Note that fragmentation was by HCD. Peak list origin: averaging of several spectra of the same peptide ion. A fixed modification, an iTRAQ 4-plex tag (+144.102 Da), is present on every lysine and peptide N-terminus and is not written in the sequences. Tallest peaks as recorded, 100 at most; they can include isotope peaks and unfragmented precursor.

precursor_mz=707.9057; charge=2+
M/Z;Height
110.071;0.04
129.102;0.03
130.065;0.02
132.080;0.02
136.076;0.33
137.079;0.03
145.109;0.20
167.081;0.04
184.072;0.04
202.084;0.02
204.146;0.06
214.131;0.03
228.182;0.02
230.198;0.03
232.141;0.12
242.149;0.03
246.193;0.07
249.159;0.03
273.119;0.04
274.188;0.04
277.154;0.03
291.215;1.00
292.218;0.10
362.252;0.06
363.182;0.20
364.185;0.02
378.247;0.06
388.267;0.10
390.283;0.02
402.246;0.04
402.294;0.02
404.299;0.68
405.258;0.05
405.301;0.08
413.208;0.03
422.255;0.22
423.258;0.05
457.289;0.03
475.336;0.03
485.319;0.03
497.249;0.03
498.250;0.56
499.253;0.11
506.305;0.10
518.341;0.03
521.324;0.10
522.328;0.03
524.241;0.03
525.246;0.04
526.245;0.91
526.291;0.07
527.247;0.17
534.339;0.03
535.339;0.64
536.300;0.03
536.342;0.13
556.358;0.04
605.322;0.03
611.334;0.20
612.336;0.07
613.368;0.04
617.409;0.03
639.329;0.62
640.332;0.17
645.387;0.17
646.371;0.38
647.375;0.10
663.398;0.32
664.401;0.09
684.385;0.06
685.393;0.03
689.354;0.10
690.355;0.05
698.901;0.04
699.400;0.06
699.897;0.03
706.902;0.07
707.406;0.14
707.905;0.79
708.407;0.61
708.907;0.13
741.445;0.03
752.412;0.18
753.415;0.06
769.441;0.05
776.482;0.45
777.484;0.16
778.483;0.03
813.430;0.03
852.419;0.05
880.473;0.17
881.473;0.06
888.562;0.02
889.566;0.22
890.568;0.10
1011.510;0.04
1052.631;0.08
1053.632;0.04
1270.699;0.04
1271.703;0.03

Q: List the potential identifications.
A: {"SMYLLQMLK": 0.99}

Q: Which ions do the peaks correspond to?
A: y(1) +K = 291.215; y(2) +L = 404.299; y(3) +M = 535.339; y(4) +Q = 663.398; y(5) +L = 776.482; y(6) +L = 889.566; y(7) +Y = 1052.631; b(1) +S = 232.141; b(2) +M = 363.182; b(3) +Y = 526.245; b(4) +L = 639.329; b(5) +L = 752.412; b(6) +Q = 880.473; b(7) +M = 1011.510; y(1)-NH3 = 274.188; y(4)-H2O = 645.387; y(4)-NH3 = 646.371; a(1) = 204.146; a(3) = 498.250; a(4) = 611.334; parent-H2O++ = 698.901; parent++ = 707.905; LQ internal = 242.149; YL-CO internal = 249.159; YL internal = 277.154; immonium Y = 136.076; tag ion = 145.109; immonium Y iso1 = 137.079; y(1) iso1 = 292.218; b(2) iso1 = 364.185; y(2) iso1 = 405.301; a(3) iso1 = 499.253; b(3) iso1 = 527.247; y(3) iso1 = 536.342; a(4) iso1 = 612.336; b(4) iso1 = 640.332; y(4)-NH3 iso1 = 647.375; y(4) iso1 = 664.401; parent-H2O++ iso1 = 699.400; parent-H2O++ iso2 = 699.897; parent++ iso1 = 708.407; parent++ iso2 = 708.907; b(5) iso1 = 753.415; y(5) iso1 = 777.484; y(5) iso2 = 778.483; b(6) iso1 = 881.473; y(6) iso1 = 890.568; y(7) iso1 = 1053.632

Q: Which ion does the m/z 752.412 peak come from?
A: m/z 752.412 represents b(5), namely the first 5 residues (SMYLL), charge 1+.

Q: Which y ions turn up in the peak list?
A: y1, y2, y3, y4, y5, y6 and y7.

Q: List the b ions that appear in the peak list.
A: b1, b2, b3, b4, b5, b6 and b7.